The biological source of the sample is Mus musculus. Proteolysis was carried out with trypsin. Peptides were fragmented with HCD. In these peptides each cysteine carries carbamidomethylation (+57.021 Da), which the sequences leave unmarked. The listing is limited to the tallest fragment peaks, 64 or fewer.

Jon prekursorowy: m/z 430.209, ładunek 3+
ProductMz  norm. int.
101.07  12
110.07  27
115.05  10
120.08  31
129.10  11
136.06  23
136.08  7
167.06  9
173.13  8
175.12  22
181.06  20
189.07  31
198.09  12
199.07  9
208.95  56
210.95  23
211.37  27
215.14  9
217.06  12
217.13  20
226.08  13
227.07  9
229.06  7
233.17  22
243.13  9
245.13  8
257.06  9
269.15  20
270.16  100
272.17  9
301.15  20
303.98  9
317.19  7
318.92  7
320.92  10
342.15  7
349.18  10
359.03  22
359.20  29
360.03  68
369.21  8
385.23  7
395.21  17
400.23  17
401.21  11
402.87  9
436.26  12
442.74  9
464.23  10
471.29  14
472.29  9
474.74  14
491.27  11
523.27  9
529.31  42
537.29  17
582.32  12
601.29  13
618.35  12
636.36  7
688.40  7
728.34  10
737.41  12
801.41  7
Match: QDPFTVHM(ox)AAR 99%
Modifications: oxidation on M8; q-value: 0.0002; Protein match: V-type proton ATPase subunit H (Atp6v1h, Q8BVE3); Protein's organism: Mus musculus
Matched peaks:
101.07	a1
110.07	imm. H
120.08	imm. F
175.12	y1
226.08	b2-H2O
227.07	b2-NH3
269.15	y5-CH4SO(2+)
301.15	y5(2+)
317.19	y3
349.18	y9(3+)
369.21	y7-CH4SO(2+)
400.23	y4-CH4SO
401.21	y7(2+)
442.74	y8-CH4SO(2+)
464.23	y4
474.74	y8(2+)
491.27	y9-CH4SO(2+)
523.27	y9(2+)
537.29	y5-CH4SO
601.29	y5
636.36	y6-CH4SO
737.41	y7-CH4SO
801.41	y7